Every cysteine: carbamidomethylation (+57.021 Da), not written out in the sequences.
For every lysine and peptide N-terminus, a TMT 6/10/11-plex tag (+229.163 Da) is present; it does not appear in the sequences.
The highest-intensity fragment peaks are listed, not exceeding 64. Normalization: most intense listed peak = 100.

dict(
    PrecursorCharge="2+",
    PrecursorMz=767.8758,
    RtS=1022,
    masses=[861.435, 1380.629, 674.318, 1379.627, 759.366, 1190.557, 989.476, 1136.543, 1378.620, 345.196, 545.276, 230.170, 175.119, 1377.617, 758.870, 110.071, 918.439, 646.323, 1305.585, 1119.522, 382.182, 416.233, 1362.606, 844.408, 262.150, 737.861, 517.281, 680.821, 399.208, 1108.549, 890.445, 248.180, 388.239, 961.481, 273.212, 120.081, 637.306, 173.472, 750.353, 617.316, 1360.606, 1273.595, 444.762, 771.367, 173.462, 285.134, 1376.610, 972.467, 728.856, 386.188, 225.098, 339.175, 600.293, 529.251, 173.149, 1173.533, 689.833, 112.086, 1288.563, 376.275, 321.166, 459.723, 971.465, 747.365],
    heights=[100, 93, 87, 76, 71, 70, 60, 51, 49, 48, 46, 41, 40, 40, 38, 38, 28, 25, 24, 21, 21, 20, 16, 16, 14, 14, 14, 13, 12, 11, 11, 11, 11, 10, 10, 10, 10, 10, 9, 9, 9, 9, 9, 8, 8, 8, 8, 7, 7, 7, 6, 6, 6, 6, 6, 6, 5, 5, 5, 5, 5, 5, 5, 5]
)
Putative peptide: DAEEPFAFHSR
Estimated confidence: firm
Competing matches: none
Modified residues: only the fixed ones | Monoisotopic mass: 1533.7415 Da | Mass error: -2.9 ppm | Backbone bonds with an ion: 10 of 10 | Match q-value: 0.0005 | Protein match: Probable endonuclease LCL3 (CTHT_0013430, G0S1F7) | Position in protein: 45-55 | Taxon: Chaetomium thermophilum | Precursor neutral mass: 1533.737 Da | Stretches of unproven order: none
Marked peaks: 175.119 (y1+), 262.150 (y2+), 399.208 (y3+), 617.316 (y5+), 861.435 (y7+), 1119.522 (y9+), 1190.557 (y10+), 345.196 (b1+), 416.233 (b2+), 545.276 (b3+), 674.318 (b4+), 771.367 (b5+), 918.439 (b6+), 989.476 (b7+), 1136.543 (b8+), 1273.595 (b9+), 637.306 (b9++), 680.821 (b10++), 382.182 (y3-NH3+), 529.251 (y4-NH3+), 600.293 (y5-NH3+), 844.408 (y7-NH3+), 972.467 (y8-H2O+), 1173.533 (y10-NH3+), 971.465 (b7-H2O+), 388.239 (a2+), 517.281 (a3+), 646.323 (a4+), 890.445 (a6+), 961.481 (a7+), 1108.549 (a8+), 758.870 (precursor-H2O++), 759.366 (precursor-NH3++), 225.098 (HS internal), 285.134 (FH internal), 110.071 (imm(H)), 112.086 (imm(R-NH3)), 120.081 (imm(F)), 230.170 (intact tag)

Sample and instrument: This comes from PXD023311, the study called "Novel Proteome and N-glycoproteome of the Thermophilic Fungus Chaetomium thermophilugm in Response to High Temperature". Origin (species): Thermochaetoides thermophila. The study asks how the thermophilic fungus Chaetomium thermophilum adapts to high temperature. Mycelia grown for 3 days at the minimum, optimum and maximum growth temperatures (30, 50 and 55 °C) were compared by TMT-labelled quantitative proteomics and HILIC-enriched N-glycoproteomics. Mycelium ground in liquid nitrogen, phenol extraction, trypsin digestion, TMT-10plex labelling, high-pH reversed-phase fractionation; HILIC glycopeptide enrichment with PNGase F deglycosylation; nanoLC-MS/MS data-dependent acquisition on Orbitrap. Recorded for this sample: strain: CGMCC 3.17990; material: mycelium; medium: CCM medium; time: 3 days growth; temperature: 30, 50 and 55 °C mixed in one TMT set; fraction: 5. Peptides were generated by digestion with trypsin. Fragmentation by HCD; spectra measured on Q Exactive Plus.